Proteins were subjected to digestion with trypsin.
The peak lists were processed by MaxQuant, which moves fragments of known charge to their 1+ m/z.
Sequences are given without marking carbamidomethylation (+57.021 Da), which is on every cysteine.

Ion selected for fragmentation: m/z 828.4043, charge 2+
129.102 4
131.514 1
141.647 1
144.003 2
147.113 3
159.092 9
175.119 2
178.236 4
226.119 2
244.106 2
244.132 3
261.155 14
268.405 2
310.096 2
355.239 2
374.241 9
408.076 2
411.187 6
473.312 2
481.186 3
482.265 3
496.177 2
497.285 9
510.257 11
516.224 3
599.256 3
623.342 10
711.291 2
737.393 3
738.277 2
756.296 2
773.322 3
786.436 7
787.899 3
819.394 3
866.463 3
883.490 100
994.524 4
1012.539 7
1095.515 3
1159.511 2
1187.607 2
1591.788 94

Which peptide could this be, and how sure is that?
WGTGNQEPPSEVINK
Est. probability: 0.99

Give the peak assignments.
883.490: y8+, 261.155: y2+, 510.257: int. PPSEV, 623.342: int. PPSEVI, 374.241: y3+, 159.092: imm W, 786.436: y7+, 1012.539: y9+, 411.187: int. EPPS, 129.102: y1-H2O+, 994.524: y9-H2O+, 866.463: y8-NH3+, 819.394: parent-H2O++, 773.322: b7+, 147.113: y1+, 244.132: y2-NH3+, 516.224: b5+, 756.296: b7-NH3+, 473.312: y4+, 244.106: b2+

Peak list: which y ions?
y1, y2, y3, y4, y7, y8 and y9.

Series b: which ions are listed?
b2, b5 and b7.

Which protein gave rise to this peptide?
J domain-containing protein (LOC113497583, A0A7E5VXB8, Trichoplusia ni), residues 150 to 164.